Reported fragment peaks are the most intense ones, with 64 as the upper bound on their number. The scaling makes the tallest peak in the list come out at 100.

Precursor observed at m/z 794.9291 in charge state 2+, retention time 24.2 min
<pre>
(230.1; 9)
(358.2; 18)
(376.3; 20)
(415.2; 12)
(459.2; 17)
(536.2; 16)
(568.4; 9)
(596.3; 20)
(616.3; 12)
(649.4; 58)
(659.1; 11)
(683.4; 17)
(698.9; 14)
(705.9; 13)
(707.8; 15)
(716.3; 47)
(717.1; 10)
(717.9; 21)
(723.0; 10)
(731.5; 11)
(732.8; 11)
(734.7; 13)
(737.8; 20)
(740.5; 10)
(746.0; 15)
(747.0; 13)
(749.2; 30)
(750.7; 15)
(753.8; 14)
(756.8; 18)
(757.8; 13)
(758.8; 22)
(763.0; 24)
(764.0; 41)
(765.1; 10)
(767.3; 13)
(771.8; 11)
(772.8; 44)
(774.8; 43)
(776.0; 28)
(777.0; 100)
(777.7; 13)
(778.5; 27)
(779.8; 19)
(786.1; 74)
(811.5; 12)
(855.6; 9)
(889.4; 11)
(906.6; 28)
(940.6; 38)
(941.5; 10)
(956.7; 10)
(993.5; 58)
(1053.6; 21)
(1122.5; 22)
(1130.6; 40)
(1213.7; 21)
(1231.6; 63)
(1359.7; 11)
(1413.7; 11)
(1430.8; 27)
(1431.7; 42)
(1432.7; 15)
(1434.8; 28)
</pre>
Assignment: (+229.16)-QTHSQELC(+57.02)K(+229.16)
Conf.: firm
Modifications: a TMT 6/10/11-plex tag on the N-terminus, carbamidomethylation on C8 and a TMT 6/10/11-plex tag on K9
Elemental formula: C61[13C]8H115N17[15N]2O21S
Precursor error: -0.5 ppm
Cleavages seen: 8 of 8
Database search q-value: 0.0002
Species: Homo sapiens
Observed mass: 1587.844 Da
Order not shown by the fragments: none
Peak identities: b1+ (358.2), y1+ (376.3), b2+ (459.2), y2+ (536.2), a3+ (568.4), b3+ (596.3), y8++ (616.3), y3+ (649.4), b4+ (683.4), y4+ (778.5), prec-H2O++ (786.1), b5+ (811.5), y5+ (906.6), b6+ (940.6), b6+ isotope (941.5), y6+ (993.5), b7+ (1053.6), y7+ (1130.6), b8+ (1213.7), y8+ (1231.6)

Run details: Source species: Homo sapiens. The sample: fraction: 17. Enzymatic digestion was performed using trypsin. Peptides were fragmented with CID and the spectra were recorded on Orbitrap Fusion Lumos. Low-resolution MS/MS; allow 0.5 m/z on fragment masses.